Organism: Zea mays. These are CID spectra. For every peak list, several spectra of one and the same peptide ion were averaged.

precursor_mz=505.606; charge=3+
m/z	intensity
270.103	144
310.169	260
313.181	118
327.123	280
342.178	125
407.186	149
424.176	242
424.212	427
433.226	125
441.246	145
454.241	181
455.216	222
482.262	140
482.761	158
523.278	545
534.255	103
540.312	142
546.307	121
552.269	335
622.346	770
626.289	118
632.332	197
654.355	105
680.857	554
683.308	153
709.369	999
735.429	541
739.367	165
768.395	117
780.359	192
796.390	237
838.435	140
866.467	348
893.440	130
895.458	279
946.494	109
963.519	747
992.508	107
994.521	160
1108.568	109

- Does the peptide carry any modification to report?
  None.

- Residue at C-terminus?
  Lysine [K].

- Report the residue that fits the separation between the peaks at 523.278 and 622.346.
  The residue mass of valine (V) is 99.068, which matches the gap of 99.068.

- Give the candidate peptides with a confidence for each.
  PGPGDKPMIVVNYK
Assignment confidence: 0.99

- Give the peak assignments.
  y(13)²⁺ (709.37), y(5) (622.35), y(8) (963.52), y(12)²⁺ (680.86), y(4) (523.28), y(6) (735.43), y(3) (424.21), y(7) (866.47), b(6) (552.27), int. GPGD (327.12), y(2) (310.17), b(5) (424.18), y(11)²⁺ (632.33), b(8) (780.36), y(12)³⁺ (454.24), y(8)²⁺ M+1 (482.76), y(3)-NH3 (407.19), int. PMIV (441.25), int. PGD (270.10), int. PMIVV (540.31), y(8)²⁺ (482.26), b(9) (893.44), int. PMI (342.18), int. PGDKPM (626.29), int. VVN (313.18), y(8)-NH3 (946.49), b(10) (992.51), int. PMIVVN (654.36), b(6)-H2O (534.26)